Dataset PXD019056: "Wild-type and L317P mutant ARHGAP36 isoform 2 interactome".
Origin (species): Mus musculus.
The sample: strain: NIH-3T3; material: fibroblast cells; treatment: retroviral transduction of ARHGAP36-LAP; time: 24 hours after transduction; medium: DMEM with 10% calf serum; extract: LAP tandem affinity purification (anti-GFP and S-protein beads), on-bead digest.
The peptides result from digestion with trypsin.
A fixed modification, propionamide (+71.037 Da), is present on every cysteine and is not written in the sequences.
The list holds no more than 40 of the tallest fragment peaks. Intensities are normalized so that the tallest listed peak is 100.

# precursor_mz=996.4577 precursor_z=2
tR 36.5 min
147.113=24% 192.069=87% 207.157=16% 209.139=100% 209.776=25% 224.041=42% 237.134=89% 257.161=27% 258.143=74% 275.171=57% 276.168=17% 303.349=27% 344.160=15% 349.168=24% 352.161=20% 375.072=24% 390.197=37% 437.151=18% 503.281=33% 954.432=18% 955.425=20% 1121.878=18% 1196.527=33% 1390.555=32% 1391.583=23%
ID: HVDTNTQSACFDVIDQK [near certain]
Modifications: only the fixed ones; Calculated monoisotopic mass: 1990.9055 Da; Share of listed intensity explained: 59%; Protein: Protein PRRC2C (Prrc2c, Q3TLH4); Taxon: Mus musculus; Residues the ladder does not order: H1-V2, T4-A9, C10-D12
Peak labels: y1 at 147.113, y2 at 275.171, y3 at 390.197, y4 at 503.281, b2 at 237.134, b3 at 352.161, b9 at 954.432, b12 at 1390.555, y2-H2O at 257.161, y2-NH3 at 258.143, a2 at 209.139, int. CFD at 437.151